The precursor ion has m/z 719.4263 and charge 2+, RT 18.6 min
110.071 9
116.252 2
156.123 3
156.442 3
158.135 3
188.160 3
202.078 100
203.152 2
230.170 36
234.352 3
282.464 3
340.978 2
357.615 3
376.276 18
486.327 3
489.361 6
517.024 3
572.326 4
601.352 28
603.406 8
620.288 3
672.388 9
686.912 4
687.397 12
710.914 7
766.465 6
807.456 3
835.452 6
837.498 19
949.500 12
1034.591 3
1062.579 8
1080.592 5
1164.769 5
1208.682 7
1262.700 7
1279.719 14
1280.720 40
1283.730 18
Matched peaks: [(376.28, "y1"), (489.36, "y2"), (603.41, "y3"), (766.47, "y4"), (837.50, "y5"), (1080.59, "y8"), (486.33, "b3"), (601.35, "b4"), (672.39, "b5"), (835.45, "b6"), (949.50, "b7"), (1062.58, "b8"), (807.46, "a6"), (1034.59, "a8"), (710.91, "prec-17^2"), (230.17, "intact tag")]
Leading candidate: [TMT6plex]-KGADAYNLK[TMT6plex] [uncertain]; alternatively K[TMT6plex]GADAYNLK[TMT6plex] [uncertain]
Protein: OmpA family protein (EU348_11990, A0A411DNB2) | Measured neutral mass: 1436.838 Da

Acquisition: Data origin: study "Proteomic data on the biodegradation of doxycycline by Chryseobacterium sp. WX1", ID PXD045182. Organism(s): Chryseobacterium sp. P567. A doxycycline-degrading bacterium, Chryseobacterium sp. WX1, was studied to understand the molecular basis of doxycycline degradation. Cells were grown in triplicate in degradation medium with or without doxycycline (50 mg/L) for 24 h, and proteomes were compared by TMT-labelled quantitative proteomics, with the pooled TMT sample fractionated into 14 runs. The sample: strain: WX1; material: cells; time: 24 h; medium: doxycycline degradation medium. The peptides result from digestion with trypsin. MS/MS on Orbitrap Exploris 480, fragmentation by HCD.